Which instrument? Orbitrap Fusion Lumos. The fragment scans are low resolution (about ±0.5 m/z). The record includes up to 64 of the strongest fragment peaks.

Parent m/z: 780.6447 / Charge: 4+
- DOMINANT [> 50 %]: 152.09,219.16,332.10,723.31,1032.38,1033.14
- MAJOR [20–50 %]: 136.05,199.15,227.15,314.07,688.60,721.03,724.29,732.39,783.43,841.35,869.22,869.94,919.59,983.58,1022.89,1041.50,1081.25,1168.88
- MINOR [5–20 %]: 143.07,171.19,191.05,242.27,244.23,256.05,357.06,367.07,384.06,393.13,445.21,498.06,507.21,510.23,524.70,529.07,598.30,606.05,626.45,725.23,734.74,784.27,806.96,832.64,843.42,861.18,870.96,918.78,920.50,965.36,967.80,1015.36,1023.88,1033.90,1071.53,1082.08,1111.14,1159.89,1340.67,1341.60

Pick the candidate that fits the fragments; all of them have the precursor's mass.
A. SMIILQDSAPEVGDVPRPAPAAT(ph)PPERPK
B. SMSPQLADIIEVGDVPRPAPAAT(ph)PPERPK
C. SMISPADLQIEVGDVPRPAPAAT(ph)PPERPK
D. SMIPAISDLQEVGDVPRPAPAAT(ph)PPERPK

The answer is SMIILQDSAPEVGDVPRPAPAAT(ph)PPERPK, option A. Tally of matched b and y ions: 19 for A, 14 for B, 17 for C and 16 for D.

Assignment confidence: secure, 99%
Ion assignments:
ion	m/z
y2	244.23
y5	626.45
y6	723.31
y15++	832.64
y19++	1032.38
y20++	1081.25
y22++	1159.89
b2	219.16
b3	332.10
b4	445.21
y2-NH3	227.15
y17-H3PO4++	869.94
y19-H3PO4++	983.58
y22-H3PO4++	1111.14
a2	191.05
b3-H2O or y5++	314.07
y19+++ or y20-H3PO4+++	688.60
y17++ or y18-H3PO4++	918.78
y18++ or y27+++	967.80
y6 13C	724.29